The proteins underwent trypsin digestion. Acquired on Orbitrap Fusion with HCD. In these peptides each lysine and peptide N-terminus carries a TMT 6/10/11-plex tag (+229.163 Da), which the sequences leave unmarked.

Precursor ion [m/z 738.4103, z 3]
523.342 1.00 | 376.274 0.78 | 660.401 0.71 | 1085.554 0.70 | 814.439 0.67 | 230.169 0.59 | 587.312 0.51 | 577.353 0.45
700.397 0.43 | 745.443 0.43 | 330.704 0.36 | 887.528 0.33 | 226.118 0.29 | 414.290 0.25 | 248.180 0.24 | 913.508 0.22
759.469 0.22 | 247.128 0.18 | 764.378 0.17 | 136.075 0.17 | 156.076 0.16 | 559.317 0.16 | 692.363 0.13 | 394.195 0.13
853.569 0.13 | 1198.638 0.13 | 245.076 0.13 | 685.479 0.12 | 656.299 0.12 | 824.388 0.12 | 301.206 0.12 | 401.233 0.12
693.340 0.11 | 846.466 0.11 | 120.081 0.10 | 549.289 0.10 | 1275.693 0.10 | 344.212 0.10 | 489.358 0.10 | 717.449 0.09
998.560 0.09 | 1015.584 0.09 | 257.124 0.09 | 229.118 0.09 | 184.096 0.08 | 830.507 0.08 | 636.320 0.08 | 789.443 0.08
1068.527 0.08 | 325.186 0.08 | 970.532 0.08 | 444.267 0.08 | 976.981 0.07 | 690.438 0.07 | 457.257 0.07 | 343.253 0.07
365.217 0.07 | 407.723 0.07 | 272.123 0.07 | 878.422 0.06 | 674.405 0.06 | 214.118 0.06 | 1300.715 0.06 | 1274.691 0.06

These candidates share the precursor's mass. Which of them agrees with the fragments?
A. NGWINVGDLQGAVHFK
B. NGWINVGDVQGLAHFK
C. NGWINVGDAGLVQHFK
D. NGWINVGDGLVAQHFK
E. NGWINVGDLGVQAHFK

Candidate A. Totals of matched b and y ions: 19 for A, 13 for B, 15 for C, 13 for D and 15 for E.

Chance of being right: 0.99
Peak identities:
| m/z | ion |
|---|---|
| 120.081 | imm(F) |
| 214.118 | internal NV |
| 229.118 | internal DL |
| 230.169 | tag ion |
| 257.124 | internal QGA |
| 272.123 | internal VGD |
| 330.704 | y3++ |
| 344.212 | b1 |
| 376.274 | y1 |
| 401.233 | b2 |
| 444.267 | y6++ |
| 523.342 | y2 |
| 559.317 | a3 |
| 587.312 | b3 |
| 660.401 | y3 |
| 700.397 | b4 |
| 759.469 | y4 |
| 814.439 | b5 |
| 830.507 | y5 |
| 887.528 | y6 |
| 913.508 | b6 |
| 970.532 | b7 |
| 998.560 | y7-NH3 |
| 1015.584 | y7 |
| 1068.527 | b8-NH3 |
| 1085.554 | b8 |
| 1198.638 | b9 |
| 1300.715 | y10 |